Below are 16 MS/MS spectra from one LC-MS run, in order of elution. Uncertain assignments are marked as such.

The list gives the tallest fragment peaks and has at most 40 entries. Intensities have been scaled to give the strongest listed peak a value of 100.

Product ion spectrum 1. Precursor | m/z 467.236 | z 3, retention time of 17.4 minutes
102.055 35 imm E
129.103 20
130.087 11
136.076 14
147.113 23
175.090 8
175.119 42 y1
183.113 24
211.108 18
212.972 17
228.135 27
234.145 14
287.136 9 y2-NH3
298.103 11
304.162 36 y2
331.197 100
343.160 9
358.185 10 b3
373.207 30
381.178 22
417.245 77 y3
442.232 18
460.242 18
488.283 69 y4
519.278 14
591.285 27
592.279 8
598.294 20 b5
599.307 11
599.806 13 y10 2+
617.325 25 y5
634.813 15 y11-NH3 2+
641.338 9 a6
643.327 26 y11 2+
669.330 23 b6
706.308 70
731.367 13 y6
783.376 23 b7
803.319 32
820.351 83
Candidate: NSRPE[+14.0157]ANEALER [high, 85%]

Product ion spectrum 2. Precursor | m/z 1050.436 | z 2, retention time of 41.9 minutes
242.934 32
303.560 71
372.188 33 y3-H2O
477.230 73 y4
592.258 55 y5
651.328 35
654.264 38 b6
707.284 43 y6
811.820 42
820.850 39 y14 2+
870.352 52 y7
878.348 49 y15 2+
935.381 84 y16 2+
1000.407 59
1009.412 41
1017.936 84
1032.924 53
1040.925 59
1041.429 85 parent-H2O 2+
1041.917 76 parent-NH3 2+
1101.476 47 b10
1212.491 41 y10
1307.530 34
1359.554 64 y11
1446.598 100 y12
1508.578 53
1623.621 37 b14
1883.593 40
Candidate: MVNN[+0.9840]GHSFNVEYDDSQDK [high, 95%]

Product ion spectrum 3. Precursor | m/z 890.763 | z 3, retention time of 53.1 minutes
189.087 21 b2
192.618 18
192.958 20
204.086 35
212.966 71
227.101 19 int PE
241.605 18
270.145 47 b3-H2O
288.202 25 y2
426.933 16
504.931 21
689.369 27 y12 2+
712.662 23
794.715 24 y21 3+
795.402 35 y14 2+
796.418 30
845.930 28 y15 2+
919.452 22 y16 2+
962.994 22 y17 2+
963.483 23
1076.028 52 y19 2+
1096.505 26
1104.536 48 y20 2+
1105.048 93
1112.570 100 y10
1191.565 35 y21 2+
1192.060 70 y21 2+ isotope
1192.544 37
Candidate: STVC[+71.0371]GPESFTPDHKPLMGEAPELR selected as M+1 [high, 90%]

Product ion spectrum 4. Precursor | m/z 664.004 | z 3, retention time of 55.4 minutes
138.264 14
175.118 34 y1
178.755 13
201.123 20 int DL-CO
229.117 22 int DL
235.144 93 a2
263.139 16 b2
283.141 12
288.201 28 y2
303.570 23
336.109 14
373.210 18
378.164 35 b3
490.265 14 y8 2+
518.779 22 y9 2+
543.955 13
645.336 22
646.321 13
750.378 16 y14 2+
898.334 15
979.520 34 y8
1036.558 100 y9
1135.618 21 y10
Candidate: YVDLGGSYVGPTQN[+0.9840]HILR [low, 60%] or YVDLGGSYVGPTQ[+0.9840]NHILR [very low, 25%]
Too few site-determining ions to place the modification firmly.

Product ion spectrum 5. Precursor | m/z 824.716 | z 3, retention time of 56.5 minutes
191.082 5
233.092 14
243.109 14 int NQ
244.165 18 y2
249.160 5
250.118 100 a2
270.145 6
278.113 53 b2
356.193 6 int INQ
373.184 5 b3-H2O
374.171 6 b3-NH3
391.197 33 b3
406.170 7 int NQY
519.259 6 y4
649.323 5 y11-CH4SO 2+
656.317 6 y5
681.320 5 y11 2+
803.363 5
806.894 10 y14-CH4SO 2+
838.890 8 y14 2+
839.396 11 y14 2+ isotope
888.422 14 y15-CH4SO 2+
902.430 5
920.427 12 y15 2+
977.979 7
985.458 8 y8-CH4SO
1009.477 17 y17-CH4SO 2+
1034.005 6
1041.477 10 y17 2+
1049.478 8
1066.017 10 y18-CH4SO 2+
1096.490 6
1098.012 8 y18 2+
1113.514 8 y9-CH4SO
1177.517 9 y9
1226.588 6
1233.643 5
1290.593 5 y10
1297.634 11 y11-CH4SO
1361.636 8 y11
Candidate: NYINQYSEVAIQMVM[+31.9898]HM[+15.9949]QPK [low, 55%] or NYINQYSEVAIQM[+15.9949]VMHM[+31.9898]QPK [very low, 20%] or NYINQYSEVAIQM[+15.9949]VM[+31.9898]HMQPK [very low, 10%]
Too few site-determining ions to place the modification firmly.

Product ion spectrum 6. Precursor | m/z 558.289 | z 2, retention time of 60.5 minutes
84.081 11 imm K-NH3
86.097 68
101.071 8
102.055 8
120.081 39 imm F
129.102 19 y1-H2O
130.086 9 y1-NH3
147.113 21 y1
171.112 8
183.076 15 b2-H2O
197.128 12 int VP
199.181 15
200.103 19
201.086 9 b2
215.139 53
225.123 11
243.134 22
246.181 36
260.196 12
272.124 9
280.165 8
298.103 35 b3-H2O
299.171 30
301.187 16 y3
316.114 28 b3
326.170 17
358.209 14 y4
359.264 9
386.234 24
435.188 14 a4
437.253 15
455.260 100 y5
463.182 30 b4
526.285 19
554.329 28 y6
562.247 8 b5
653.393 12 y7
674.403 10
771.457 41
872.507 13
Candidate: [+27.9949]-ATDFVVPGPGK [high, 90%]

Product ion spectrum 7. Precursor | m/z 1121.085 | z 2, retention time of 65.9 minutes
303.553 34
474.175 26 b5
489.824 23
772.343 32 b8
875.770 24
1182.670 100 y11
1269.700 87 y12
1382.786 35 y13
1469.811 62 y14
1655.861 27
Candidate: SAADELNASLSPTVQAQ[+0.9840]VTPIK [very low, 30%] or SAADELNASLSPTVQ[+0.9840]AQVTPIK [very low, 25%]
Too few site-determining ions to place the modification firmly.

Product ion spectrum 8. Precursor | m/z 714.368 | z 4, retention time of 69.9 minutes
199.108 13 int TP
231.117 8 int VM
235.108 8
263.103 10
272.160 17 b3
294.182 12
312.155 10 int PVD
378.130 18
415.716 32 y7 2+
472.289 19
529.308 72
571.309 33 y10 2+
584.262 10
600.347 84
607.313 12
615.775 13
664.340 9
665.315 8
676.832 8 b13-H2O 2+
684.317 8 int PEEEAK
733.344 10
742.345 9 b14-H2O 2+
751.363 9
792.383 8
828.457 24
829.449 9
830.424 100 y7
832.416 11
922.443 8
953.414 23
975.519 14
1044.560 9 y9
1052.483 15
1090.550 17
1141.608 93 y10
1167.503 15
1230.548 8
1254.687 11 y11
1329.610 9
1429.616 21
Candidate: VATPVDWKN[+0.9840]GDSVMVLPTIPEEEAKK [low, 50%]

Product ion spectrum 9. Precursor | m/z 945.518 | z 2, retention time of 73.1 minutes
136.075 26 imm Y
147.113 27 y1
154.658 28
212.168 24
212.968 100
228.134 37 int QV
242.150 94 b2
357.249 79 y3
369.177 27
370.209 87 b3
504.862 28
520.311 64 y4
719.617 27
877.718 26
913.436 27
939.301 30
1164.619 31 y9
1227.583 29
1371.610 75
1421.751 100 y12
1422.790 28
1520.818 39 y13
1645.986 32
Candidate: LQQVGTVSELW[+15.9949]IYPIK [very low, 35%]

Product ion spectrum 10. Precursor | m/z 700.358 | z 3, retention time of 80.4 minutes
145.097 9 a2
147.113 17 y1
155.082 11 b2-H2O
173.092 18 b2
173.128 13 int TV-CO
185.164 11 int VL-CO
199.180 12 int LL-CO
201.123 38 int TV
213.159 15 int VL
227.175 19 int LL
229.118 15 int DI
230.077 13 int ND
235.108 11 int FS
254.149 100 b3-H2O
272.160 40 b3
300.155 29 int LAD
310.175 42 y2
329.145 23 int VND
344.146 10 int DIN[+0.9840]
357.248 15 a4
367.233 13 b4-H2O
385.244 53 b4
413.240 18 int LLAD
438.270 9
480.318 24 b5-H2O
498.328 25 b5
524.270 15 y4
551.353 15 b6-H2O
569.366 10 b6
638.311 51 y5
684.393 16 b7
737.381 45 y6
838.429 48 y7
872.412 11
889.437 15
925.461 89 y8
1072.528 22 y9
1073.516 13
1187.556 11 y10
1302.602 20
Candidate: ATVLLADIN[+0.9840]DFSTVNDVYK [moderate, 80%] or ATVLLADINDFSTVNDVYK selected as M+1 [very low, 15%]
Deamidation and a 13C precursor both add about 1 Da.

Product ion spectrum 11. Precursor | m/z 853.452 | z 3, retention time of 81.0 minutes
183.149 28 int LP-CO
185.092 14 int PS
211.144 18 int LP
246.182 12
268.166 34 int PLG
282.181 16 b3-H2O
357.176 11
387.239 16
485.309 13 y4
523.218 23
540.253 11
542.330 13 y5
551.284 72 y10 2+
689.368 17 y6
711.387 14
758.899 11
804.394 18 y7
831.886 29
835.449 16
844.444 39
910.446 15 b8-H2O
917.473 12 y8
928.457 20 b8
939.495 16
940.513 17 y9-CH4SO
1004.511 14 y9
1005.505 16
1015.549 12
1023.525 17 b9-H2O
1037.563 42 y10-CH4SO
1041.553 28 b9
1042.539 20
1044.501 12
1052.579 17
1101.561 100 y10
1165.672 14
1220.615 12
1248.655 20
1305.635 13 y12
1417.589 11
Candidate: LSVLEEEQLPLGFPSIDM[+15.9949]GPQLK selected as M+2 [high, 90%]

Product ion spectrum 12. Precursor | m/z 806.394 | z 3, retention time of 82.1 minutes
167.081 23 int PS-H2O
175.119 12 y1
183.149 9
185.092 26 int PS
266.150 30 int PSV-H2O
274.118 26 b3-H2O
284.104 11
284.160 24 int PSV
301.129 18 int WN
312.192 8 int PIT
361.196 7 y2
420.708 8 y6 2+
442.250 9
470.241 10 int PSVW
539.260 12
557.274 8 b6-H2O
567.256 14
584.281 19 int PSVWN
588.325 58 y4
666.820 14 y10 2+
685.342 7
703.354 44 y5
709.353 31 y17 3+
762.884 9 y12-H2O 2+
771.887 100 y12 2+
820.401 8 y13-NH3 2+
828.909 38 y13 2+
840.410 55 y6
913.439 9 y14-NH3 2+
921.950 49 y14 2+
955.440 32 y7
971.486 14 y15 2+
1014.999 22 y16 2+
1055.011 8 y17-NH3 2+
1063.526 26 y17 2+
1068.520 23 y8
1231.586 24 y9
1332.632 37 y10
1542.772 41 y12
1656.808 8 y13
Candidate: GSFPSVWNPITYLDHN[+0.9840]NLWR [high, 95%]

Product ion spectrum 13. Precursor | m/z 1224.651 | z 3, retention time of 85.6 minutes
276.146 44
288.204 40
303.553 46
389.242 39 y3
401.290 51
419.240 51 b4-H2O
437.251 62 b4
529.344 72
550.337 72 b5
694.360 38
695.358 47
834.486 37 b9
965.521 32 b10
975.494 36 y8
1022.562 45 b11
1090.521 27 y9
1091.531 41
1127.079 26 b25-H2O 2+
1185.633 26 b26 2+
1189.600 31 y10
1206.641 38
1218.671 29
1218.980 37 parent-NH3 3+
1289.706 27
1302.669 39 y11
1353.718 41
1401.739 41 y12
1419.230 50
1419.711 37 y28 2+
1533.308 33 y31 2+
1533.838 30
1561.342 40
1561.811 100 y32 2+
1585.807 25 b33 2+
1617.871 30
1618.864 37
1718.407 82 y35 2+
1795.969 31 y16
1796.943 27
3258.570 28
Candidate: HVTVIGGGLMGAGIAQ[+0.9840]VAAATGHTVVLVDQTEDILEK [low, 60%] or HVTVIGGGLMGAGIAQVAAATGHTVVLVDQTEDILEK selected as M+1 [very low, 10%]
Deamidation and a 13C precursor both add about 1 Da.

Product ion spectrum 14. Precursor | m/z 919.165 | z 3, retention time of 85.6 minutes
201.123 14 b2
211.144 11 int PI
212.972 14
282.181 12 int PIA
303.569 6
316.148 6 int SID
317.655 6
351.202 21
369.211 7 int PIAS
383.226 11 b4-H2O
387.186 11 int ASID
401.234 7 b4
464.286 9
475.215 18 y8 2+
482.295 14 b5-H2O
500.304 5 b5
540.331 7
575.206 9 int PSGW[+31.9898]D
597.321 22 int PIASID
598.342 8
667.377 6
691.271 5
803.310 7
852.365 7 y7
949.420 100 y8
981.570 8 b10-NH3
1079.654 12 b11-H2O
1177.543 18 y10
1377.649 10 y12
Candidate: SILSVLNGLTVPIASIDIPSGW[+31.9898]DVEK [very low, 35%]

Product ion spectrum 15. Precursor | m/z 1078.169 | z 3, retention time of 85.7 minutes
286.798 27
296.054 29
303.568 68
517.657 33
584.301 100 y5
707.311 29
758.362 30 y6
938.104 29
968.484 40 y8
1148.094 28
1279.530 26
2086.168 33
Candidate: ALIDMYSEGVEDLGEMIM[+15.9949]HLPLC[+71.0371]PPDQK selected as M+1 [very low, 20%] or ALIDM[+15.9949]YSEGVEDLGEMIMHLPLC[+71.0371]PPDQK selected as M+1 [very low, 20%] or ALIDMYSEGVEDLGEM[+15.9949]IMHLPLC[+71.0371]PPDQK selected as M+1 [very low, 20%]
Too few site-determining ions to place the modification firmly.

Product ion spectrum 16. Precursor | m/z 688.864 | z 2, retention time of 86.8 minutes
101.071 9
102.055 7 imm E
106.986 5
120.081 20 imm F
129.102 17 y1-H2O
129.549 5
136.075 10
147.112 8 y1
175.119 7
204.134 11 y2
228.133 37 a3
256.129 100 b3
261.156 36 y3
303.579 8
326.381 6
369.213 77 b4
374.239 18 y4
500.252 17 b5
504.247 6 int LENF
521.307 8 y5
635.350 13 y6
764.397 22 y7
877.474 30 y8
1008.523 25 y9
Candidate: [+27.9949]-GGLLMLENFIGGK [high, 90%]

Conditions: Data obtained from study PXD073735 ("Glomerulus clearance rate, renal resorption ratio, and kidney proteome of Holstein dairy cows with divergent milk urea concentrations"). The sample comes from Bos taurus. Digestion of the proteins employed trypsin. Which instrument? Q Exactive HF.